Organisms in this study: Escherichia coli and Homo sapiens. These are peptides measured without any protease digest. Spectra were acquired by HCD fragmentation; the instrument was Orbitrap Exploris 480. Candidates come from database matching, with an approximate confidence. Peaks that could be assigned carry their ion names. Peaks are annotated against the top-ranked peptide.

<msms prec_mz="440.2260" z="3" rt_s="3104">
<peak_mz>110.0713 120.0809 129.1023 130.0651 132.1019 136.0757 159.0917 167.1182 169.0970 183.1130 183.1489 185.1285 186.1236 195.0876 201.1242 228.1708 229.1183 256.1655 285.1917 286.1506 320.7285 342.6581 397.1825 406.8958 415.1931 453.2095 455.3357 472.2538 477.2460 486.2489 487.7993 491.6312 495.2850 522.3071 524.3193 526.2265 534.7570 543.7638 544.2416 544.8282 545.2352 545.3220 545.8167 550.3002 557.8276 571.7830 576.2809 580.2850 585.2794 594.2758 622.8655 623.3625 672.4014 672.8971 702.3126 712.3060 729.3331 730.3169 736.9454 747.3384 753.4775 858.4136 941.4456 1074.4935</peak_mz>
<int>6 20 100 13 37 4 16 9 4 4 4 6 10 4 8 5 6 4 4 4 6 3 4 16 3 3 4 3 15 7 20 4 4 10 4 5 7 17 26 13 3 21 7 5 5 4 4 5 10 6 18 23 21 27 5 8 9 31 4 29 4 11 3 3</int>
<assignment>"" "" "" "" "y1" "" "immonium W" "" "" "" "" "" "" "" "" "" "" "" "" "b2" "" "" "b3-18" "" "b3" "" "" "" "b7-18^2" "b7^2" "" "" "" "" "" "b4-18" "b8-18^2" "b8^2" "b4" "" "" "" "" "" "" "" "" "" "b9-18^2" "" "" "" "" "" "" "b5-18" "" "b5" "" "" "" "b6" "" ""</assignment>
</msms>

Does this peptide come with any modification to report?
None.

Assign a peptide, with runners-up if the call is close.
EREEWKLDTL (high)

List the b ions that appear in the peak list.
b2, b3, b4, b5, b6, b7 and b8.

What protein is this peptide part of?
Eukaryotic initiation factor 4A-I (EIF4A1, P60842, Homo sapiens), residues 254 to 263; it is shared, with other genes numbering 1.